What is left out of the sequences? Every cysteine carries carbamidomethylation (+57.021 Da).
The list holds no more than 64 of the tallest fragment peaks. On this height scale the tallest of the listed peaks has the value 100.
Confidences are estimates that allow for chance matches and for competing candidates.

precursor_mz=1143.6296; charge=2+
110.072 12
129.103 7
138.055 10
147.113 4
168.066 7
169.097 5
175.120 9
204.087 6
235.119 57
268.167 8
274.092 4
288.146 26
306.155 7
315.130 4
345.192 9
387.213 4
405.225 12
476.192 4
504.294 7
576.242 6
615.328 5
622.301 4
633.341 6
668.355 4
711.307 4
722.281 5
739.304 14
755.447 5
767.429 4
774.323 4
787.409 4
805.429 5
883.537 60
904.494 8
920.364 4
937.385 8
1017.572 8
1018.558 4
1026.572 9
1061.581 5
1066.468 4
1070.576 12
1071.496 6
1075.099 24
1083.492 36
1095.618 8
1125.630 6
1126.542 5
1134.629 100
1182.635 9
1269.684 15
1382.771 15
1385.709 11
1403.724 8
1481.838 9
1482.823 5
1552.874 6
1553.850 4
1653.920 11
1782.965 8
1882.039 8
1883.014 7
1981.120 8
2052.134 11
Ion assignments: {"y1 +K": 147.113, "y8": 883.537, "y10 +PD": 1095.618, "y12 +SS": 1269.684, "y13 +I": 1382.771, "y14 +V": 1481.838, "y15 +A": 1552.874, "y16 +T": 1653.920, "y17 +E": 1782.965, "y18 +V": 1882.039, "y19 +V": 1981.120, "y20 +A": 2052.134, "y20^2": 1026.572, "y21^2 +P": 1075.099, "b2 +HP": 235.119, "b3 +A": 306.155, "b4 +V": 405.225, "b5 +V": 504.294, "b6 +E": 633.341, "b8 +TA": 805.429, "b9 +V": 904.494, "b10 +I": 1017.572, "b14": 1403.724, "b21^2": 1070.576, "y1-18": 129.103, "b3-18": 288.146, "b4-18": 387.213, "b6-18": 615.328, "b8-18": 787.409, "b14-18": 1385.709, "b21-18^2": 1061.581, "precursor-18^2": 1134.629, "int PA": 169.097, "int PAV": 268.167, "H immonium": 110.072}
Peptide candidates:
* HPAVVETAVISSPDPVRGEVVK	0.99
PTMs: none
Molecular formula: C101H168N28O32
Observed mass: 2285.245 Da

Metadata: Species of origin: Homo sapiens. Experimental condition: material: liver tissue; method: LC-MS/MS, Q Exactive HF. Fragmentation used: HCD.